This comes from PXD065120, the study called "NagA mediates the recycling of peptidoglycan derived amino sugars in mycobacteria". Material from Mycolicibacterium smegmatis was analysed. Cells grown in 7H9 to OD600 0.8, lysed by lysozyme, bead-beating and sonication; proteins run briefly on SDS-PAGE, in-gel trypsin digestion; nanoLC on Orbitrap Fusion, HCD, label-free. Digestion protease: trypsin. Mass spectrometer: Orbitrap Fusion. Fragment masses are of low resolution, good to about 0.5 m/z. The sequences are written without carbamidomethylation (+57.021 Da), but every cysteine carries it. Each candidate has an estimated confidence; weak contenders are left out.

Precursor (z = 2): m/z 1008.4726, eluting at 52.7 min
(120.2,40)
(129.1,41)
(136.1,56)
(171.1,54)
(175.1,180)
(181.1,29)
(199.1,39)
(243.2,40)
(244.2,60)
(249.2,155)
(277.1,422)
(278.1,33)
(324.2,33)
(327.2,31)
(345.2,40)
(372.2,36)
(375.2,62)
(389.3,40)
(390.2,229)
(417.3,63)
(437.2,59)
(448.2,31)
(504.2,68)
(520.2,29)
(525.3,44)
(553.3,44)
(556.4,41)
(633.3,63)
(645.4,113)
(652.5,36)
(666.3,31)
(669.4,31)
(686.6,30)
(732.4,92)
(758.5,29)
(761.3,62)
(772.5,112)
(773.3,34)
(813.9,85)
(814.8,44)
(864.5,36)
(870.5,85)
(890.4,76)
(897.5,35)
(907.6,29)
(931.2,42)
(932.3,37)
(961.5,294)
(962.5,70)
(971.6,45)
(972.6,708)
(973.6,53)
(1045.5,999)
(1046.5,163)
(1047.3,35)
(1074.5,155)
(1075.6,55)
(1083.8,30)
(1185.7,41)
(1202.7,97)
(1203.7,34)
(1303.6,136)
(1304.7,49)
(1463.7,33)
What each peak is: 175.1: y1, 375.2: y3, 504.2: y4, 633.3: y5, 761.3: y6, 890.4: y7, 961.5: y8, 1074.5: y9, 1202.7: y10, 1303.6: y11, 652.5: y11++, 1463.7: y12, 732.4: y12++, 813.9: y13++, 870.5: y14++, 277.1: b2, 390.2: b3, 553.3: b4, 372.2: b3-H2O, 249.2: a2, 525.3: a4, 136.1: imm(Y), 962.5: y8 isotope, 1075.6: y9 isotope, 1203.7: y10 isotope, 1304.7: y11 isotope
Interpretation: FELYCTQIAEKEEAER 0.99
Mods: only the fixed ones; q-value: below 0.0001; Species: Mycolicibacterium smegmatis; Residues whose order the peaks leave open: F1-E2, A14-E15